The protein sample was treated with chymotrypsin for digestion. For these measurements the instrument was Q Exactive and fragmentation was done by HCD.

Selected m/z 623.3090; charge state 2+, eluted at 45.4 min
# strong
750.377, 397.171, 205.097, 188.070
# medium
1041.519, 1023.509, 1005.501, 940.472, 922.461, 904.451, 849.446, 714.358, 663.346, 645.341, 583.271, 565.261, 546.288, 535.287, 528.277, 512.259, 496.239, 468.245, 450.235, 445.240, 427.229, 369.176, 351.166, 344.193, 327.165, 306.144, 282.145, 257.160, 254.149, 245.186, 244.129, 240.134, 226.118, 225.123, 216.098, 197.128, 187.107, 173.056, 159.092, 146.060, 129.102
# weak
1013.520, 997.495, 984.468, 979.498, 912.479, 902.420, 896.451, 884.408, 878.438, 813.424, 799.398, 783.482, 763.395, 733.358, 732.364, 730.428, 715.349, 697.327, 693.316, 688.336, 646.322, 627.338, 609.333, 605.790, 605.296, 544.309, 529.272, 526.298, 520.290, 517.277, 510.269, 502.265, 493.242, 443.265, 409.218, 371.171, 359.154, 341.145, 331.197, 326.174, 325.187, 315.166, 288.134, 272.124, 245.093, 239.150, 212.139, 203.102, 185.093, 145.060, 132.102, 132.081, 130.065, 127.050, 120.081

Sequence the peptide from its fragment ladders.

At charge 2+, a precursor m/z of 623.3090 gives a neutral mass of 1244.603 Da.

Here is the y series, read from the C-terminus and starting from water plus a proton (19.018):
y1 205.097: +186.079 = W
y2 306.144: +101.047 = T
y4 535.287: +229.143 = a gap, perhaps K + T
y5 663.346: +128.059 = Q
y6 750.377: +87.031 = S
y7 849.446: +99.069 = V
From the final y ion to the whole peptide (MH+): 396.16 = residues not identified by this step

b ladder, starting at 1.007 for a proton, read from the N-terminus:
b 225.123: +224.116 = residues not identified by this step
b 282.145: +57.022 = G
b 397.171: +115.026 = D
b 496.239: +99.068 = V
b 583.271: +87.032 = S
b 940.472: +357.201 = residues not identified by this step
b 1041.519: +101.047 = T
(MH+ - H2O) less the final b ion: 186.08 = W

Partial sequence: (224.116 Da)GDVSQ(229.143 Da)TW.

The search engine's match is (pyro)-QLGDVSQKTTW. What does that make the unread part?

224.116 = (pyro)-QL (calculated 224.116)
229.143 = KT (calculated 229.143)
Calculated mass 1244.604 Da; observed 1244.603 Da.

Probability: 0.99
Peak identities: y1 +W = 205.097, y2 +T = 306.144, y4 +KT = 535.287, y5 +Q = 663.346, y6 +S = 750.377, y7 +V = 849.446, b2 +(pyro)-QL = 225.123, b3 +G = 282.145, b4 +D = 397.171, b5 +V = 496.239, b6 +S = 583.271, b9 +QKT = 940.472, b10 +T = 1041.519, y2-H2O = 288.134, y4-H2O = 517.277, y5-H2O = 645.341, y5-NH3 = 646.322, y6-H2O = 732.364, y6-NH3 = 733.358, b6-H2O = 565.261, b7-H2O = 693.316, b9-H2O = 922.461, b10-H2O = 1023.509, b10-H2O^2 = 512.259, a2 = 197.128, a3 = 254.149, a4 = 369.176, a5 = 468.245, a9 = 912.479, a10 = 1013.520, internal GD-CO = 145.060, internal GD = 173.056, internal TT-H2O = 185.093, internal VS = 187.107, internal TT = 203.102, internal SQ = 216.098, internal QK = 257.160, internal GDV = 272.124, internal VSQ = 315.166, internal KTT = 331.197, internal SQK = 344.193, internal GDVS = 359.154, internal SQKT = 445.240, Imm-W = 159.092